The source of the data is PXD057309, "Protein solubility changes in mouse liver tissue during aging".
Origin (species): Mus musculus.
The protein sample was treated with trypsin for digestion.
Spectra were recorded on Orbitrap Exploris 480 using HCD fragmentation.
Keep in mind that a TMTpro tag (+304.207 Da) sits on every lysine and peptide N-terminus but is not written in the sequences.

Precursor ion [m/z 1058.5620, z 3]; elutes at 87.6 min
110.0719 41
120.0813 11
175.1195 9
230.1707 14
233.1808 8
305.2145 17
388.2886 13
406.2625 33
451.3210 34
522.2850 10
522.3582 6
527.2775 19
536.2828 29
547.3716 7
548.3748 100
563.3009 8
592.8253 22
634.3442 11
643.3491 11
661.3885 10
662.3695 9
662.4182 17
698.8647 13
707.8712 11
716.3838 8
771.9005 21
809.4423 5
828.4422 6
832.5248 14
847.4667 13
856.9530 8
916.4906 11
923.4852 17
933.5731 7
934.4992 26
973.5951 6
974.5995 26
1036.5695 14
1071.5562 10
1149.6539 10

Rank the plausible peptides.
#1 TPGTWSHITEQIGM(ox)FSFTGLNPK (prob. 99%)

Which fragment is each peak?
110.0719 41 H immonium
120.0813 11 F immonium
175.1195 9 none
230.1707 14 none
233.1808 8 none
305.2145 17 cleaved tag
388.2886 13 none
406.2625 33 b1+
451.3210 34 y1+
522.2850 10 none
522.3582 6 none
527.2775 19 b7-H2O++
536.2828 29 b7++
547.3716 7 none
548.3748 100 y2+
563.3009 8 none
592.8253 22 b8++
634.3442 11 b9-H2O++
643.3491 11 b9++
661.3885 10 b4+
662.3695 9 none
662.4182 17 y3+
698.8647 13 b10-H2O++
707.8712 11 b10++
716.3838 8 none
771.9005 21 b11++
809.4423 5 none
828.4422 6 b12++
832.5248 14 y5+
847.4667 13 b5+
856.9530 8 b13++
916.4906 11 b6-H2O+
923.4852 17 none
933.5731 7 y6+
934.4992 26 b6+
973.5951 6 none
974.5995 26 none
1036.5695 14 none
1071.5562 10 b7+
1149.6539 10 y8-H2O+
Probably co-isolated: EEVFNILQAAYVSKPGANLAK, charge 3, m/z 1058.95; its peaks: y2+ 522.36, b2+ 563.30, b3+ 662.37, b4+ 809.44, b5+ 923.49, y7+ 974.60, b6+ 1036.57